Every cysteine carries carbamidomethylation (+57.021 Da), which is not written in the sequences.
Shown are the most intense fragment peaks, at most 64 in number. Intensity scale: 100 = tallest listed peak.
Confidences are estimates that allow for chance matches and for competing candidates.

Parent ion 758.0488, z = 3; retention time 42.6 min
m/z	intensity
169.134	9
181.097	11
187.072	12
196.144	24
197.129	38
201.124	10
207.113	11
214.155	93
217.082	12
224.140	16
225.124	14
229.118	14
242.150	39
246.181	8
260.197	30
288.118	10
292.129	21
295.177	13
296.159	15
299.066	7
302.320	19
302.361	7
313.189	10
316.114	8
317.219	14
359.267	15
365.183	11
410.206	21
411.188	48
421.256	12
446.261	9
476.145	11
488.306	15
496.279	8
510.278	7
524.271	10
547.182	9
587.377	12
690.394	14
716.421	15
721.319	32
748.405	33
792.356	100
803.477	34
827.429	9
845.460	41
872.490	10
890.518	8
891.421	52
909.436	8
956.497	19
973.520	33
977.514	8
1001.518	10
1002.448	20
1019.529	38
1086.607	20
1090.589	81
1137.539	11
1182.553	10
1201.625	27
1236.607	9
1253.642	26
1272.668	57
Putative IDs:
1. LGIHPTAISEAYQVACDEAVK - very strong, 99%
PTMs: only the fixed ones
Monoisotopic mass: 2271.1205 Da
Error: +1.8 ppm
Backbone bonds with an ion: 13 of 20
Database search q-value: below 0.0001
Order taken from the database: L1-H4, P5-A7, C16-D17, V20-K21
Identified fragments: y7 (792.356); b11 (1090.589); y8 (891.421); b8 (803.477); y6 (721.319); b12 (1253.642); y9-NH3 (1002.448); y3 (317.219); b7 (690.394); b4 (421.256); int ACDE (476.145); y10 (1182.553); int SEA (288.118); y4 (446.261); int DEA (316.114); y2 (246.181); b9 (890.518); b10++ (510.278)
Apparently also in the isolation window: QIADLQEEVEVLK [z=2] - b2 (242.150); y2 (260.197); b3 (313.189); y3 (359.267); y4 (488.306); y5 (587.377); y6 (716.421); y7 (845.460); y8 (973.520); y9 (1086.607); y10 (1201.625); y11 (1272.668)

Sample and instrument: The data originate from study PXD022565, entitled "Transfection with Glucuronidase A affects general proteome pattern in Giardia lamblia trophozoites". The sample was sourced from Giardia duodenalis assemblage B. The sample: strain: WBC6; material: trophozoites; genotype: wild type (untransfected); medium: modified TYI-S-33. Digestion protease: trypsin. Note that the data were acquired on Q Exactive HF with HCD fragmentation.